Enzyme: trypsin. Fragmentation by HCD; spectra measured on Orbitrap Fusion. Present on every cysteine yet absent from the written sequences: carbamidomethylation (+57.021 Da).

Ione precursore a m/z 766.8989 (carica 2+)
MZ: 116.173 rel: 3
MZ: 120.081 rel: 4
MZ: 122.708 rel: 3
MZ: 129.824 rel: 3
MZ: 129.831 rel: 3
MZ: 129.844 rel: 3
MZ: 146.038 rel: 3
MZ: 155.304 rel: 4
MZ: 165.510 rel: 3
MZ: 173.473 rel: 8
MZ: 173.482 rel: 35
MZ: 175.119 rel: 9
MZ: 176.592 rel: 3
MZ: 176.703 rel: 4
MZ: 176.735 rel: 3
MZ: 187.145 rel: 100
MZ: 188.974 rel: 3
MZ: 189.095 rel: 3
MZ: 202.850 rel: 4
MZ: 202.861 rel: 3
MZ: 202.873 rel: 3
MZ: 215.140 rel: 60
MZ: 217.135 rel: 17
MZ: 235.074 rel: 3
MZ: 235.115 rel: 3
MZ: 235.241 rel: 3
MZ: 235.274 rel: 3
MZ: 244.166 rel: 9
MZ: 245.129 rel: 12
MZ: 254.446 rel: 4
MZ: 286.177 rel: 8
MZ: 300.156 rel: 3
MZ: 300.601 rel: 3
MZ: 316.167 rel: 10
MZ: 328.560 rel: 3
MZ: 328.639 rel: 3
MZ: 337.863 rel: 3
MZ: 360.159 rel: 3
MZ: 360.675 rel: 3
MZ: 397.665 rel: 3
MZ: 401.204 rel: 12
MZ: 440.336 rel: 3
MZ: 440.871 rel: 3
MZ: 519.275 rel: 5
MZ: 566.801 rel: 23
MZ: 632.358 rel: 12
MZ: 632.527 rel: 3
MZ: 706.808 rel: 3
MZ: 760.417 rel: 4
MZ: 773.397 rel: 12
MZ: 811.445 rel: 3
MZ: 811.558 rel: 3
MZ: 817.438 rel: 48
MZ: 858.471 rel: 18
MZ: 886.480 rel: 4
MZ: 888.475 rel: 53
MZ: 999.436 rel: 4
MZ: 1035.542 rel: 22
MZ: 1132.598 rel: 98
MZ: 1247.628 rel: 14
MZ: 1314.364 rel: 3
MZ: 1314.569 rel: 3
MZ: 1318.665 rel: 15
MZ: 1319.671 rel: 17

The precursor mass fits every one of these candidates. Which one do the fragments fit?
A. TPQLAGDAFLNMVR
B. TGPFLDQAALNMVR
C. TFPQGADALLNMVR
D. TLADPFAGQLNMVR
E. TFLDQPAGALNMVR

Choice D (TLADPFAGQLNMVR). b and y ion matches: 3 for A, 3 for B, 3 for C, 14 for D and 5 for E.

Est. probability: 99%
Fragment assignments: 187.145 = a2; 1132.598 = y10; 215.140 = b2; 888.475 = y8; 817.438 = y7; 566.801 = y10^2+; 1035.542 = y9; 1319.671 = y12 isotope; 217.135 = internal PF-CO; 1318.665 = y12; 1247.628 = y11; 632.358 = y5; 245.129 = internal PF; 401.204 = b4; 316.167 = internal PFA; 175.119 = y1; 286.177 = b3; 519.275 = y4; 760.417 = y6; 120.081 = imm(F); 300.156 = internal LAD; 360.159 = internal DPF